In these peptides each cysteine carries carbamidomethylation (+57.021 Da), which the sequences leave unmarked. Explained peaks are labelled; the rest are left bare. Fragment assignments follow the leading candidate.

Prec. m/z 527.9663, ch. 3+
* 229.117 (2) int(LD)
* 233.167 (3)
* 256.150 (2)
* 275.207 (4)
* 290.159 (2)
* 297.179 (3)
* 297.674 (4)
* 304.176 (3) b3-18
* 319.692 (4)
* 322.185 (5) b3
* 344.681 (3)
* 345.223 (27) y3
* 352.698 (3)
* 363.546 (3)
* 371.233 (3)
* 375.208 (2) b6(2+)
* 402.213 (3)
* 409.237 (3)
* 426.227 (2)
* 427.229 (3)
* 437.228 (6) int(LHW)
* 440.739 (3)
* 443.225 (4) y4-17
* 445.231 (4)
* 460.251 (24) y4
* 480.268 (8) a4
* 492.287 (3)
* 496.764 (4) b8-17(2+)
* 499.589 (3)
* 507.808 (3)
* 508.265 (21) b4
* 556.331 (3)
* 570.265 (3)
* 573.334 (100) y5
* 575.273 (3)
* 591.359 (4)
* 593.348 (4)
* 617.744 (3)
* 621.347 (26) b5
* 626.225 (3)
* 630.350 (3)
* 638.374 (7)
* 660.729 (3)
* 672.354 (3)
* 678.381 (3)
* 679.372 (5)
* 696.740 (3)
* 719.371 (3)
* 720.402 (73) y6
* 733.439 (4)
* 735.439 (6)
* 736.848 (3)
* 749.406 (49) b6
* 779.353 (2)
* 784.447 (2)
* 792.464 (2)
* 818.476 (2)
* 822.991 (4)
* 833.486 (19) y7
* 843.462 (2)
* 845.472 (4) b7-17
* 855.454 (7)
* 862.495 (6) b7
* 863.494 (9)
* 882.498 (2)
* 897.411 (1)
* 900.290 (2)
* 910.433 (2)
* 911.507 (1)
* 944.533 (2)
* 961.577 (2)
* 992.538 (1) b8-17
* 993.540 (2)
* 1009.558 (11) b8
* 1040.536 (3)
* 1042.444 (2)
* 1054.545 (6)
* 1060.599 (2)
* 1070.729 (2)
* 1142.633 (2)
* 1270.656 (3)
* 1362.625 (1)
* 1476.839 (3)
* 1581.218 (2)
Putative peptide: ALHWLQLFLDGLR (0.99)
Modifications: none
Formula: C76H116N20O17
Theoretical neutral mass: 1580.8827 Da
Explained intensity: 67%
Bond coverage: 8 of 12
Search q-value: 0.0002
Protein match: Ceramide-1-phosphate transfer protein (Cptp, Q8BS40)
Location: 116-128
Species: Mus musculus

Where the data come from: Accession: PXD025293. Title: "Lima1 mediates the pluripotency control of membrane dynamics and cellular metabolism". organism=Mus musculus. The sample: treatment: proximity-dependent biotinylation of Lima1 interactors; extract: anti-biotin antibody enrichment of biotinylated peptides. Digestion was done with trypsin. Recorded on timsTOF Pro. The peak lists were processed by MaxQuant, which moves fragments of known charge to their 1+ m/z.